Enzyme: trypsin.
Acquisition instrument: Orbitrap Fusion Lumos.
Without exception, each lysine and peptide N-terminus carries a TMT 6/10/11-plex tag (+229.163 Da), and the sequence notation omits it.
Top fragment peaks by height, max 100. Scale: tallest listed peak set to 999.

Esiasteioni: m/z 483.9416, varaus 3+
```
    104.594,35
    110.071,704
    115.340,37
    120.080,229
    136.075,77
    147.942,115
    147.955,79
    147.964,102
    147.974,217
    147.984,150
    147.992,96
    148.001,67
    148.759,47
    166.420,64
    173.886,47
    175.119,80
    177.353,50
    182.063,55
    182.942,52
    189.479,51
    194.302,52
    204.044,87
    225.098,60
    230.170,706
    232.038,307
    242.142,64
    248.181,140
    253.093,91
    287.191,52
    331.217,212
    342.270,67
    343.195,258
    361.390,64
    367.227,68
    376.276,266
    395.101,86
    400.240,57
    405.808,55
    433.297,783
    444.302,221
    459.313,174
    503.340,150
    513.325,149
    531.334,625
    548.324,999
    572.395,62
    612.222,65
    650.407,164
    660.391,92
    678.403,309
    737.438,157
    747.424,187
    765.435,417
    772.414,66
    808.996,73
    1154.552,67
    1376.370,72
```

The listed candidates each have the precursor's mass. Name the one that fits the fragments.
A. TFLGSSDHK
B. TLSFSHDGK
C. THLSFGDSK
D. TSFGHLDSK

Answer: B
Matching b and y ions: 3 for A, 10 for B, 2 for C and 2 for D.

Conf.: 99%
Peak labels:
imm(H) 110.071
imm(F) 120.080
SH internal 225.098
tag ion 230.170
HD internal 253.093
b1 331.217
y4(2+) 343.195
y1 376.276
y2 433.297
b2 444.302
a3 503.340
b3-H2O 513.325
b3 531.334
y3 548.324
a4 650.407
b4-H2O 660.391
b4 678.403
a5 737.438
b5-H2O 747.424
b5 765.435
y5 772.414